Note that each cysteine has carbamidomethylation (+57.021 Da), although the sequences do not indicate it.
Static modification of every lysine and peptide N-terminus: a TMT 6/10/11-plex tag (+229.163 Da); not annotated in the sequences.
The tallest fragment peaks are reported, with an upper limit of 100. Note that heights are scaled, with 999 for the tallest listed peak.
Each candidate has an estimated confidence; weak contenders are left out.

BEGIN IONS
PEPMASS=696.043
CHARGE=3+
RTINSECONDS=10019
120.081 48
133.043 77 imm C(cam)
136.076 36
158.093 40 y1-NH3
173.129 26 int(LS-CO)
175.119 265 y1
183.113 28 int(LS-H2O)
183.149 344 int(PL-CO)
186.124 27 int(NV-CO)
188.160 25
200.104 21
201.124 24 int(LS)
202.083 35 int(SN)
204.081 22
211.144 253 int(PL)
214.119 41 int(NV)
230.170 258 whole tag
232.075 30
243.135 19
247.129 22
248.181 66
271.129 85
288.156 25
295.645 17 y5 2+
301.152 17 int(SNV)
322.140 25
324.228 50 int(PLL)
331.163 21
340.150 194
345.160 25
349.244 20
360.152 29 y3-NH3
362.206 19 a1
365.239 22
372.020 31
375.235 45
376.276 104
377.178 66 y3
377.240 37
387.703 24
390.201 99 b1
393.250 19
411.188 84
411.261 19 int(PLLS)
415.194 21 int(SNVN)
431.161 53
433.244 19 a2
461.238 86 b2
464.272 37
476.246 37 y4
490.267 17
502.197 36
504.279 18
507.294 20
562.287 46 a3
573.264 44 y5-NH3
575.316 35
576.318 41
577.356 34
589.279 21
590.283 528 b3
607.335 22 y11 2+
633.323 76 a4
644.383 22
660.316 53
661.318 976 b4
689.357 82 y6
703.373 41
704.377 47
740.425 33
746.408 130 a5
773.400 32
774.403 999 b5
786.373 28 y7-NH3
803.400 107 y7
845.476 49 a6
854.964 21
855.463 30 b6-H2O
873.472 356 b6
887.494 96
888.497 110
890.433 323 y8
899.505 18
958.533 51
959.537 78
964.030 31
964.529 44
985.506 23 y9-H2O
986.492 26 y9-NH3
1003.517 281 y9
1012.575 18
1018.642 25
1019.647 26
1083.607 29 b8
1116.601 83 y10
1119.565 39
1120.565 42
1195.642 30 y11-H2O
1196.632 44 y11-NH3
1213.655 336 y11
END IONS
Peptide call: CAEALVPLLSNVNVSDR
Probability correct: 0.99
Could also be: none in contention
Share of listed intensity explained: 75%
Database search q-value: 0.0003
Observed mass: 2085.107 Da

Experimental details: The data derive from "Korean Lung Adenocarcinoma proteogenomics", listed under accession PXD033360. Organism: Homo sapiens. Sample details: material: lung tissue; clinical group: never-smoker lung adenocarcinoma without EGFR or ALK alteration; extract: tryptic peptides, high-pH reversed-phase fraction, global proteome; fraction: 8. Enzymatic digestion was performed using trypsin. Setup: Q Exactive, HCD.